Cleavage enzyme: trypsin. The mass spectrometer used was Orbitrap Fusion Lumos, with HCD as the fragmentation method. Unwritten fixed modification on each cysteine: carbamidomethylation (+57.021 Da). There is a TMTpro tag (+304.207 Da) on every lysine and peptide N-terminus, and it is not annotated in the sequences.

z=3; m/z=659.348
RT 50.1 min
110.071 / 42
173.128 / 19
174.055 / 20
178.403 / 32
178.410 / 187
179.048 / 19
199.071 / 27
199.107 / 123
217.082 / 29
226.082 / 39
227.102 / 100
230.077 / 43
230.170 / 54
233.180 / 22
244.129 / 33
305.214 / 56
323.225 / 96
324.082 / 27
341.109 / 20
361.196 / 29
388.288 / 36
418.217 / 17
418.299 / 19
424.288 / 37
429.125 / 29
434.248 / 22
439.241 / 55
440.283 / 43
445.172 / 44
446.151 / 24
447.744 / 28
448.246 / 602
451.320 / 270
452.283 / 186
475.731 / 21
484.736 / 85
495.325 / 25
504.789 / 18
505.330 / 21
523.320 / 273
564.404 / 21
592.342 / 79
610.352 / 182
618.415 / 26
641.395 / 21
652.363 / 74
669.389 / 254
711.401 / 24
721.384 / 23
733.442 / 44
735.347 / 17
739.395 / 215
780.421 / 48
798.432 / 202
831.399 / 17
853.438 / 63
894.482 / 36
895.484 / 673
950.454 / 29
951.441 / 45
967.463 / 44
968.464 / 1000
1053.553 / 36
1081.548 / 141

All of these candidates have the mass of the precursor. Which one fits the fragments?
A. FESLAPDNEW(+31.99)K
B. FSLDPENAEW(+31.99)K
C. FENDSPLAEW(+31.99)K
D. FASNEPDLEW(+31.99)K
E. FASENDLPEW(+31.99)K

Option E. Matched ions (b and y): 4 for A, 4 for B, 4 for C, 7 for D and 13 for E.

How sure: 90%
Peak labels: SE-H2O internal = 199.071; PE-CO internal = 199.107; SE internal = 217.082; PE internal = 227.102; ND internal = 230.077; intact tag = 305.214; a1+ = 424.288; y4-H2O++ = 439.241; PEW(+31.99) internal = 445.172; SEND internal = 446.151; y4++ = 448.246; y1+ = 451.320; b1+ = 452.283; a2+ = 495.325; y5++ = 504.789; b2+ = 523.320; b3-H2O+ = 592.342; b3+ = 610.352; y2-NH3+ = 652.363; y2+ = 669.389; a4+ = 711.401; b4-H2O+ = 721.384; b4+ = 739.395; y3-H2O+ = 780.421; y3+ = 798.432; b5+ = 853.438; y4+ = 895.484; b6-H2O+ = 950.454; b6-NH3+ = 951.441; b6+ = 968.464; a7+ = 1053.553; b7+ = 1081.548